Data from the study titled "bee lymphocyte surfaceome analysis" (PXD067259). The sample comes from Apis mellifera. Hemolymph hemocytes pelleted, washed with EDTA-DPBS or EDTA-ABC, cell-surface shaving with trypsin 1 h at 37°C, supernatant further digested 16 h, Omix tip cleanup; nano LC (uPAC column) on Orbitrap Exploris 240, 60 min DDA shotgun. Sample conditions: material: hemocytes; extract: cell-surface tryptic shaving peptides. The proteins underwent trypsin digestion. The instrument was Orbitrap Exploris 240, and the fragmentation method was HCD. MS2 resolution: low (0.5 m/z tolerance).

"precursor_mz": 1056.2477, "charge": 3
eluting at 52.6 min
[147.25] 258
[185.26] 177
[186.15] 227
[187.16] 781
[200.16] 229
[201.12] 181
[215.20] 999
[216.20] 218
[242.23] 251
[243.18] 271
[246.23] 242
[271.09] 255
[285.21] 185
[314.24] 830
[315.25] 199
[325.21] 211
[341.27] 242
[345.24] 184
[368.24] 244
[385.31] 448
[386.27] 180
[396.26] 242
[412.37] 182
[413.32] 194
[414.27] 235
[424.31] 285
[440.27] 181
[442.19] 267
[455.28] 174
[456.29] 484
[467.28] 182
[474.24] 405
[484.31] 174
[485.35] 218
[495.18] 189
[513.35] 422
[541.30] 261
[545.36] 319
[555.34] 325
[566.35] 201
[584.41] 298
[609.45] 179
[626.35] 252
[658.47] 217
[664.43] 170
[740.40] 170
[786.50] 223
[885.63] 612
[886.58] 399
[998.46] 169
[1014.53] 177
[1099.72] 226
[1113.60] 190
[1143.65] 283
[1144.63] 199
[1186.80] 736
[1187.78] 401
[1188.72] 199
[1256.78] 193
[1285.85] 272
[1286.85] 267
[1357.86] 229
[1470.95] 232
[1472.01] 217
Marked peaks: 147.25 y1; 246.23 y2; 345.24 y3; 474.24 y4; 545.36 y5; 658.47 y6; 786.50 y7; 885.63 y8; 1099.72 y10; 1186.80 y11; 1285.85 y12; 1470.95 y14; 215.20 b2; 314.24 b3; 385.31 b4; 442.19 b5; 513.35 b6; 584.41 b7; 1143.65 b12; 1256.78 b13; 664.43 b14++; 424.31 b5-H2O; 566.35 b7-H2O; 187.16 a2; 485.35 a6; 740.40 b9-H2O or b16-H2O++; 1144.63 b12 isotope; 1187.78 y11 isotope; 1286.85 y12 isotope; 1472.01 y14 isotope
Leading candidate: TLVAGAASSQEQLAVAAQNAVSTIVQLAEVVK 99%
Molecular formula: C137H236N38O47
Theoretical neutral mass: 3165.7245 Da
Matched intensity: 58%
Backbone bonds with an ion: 21 of 31
Species: Apis mellifera
Stretches of unproven order: T1-L2, S8-Q12, V15-Q18, N19-A20, T23-I24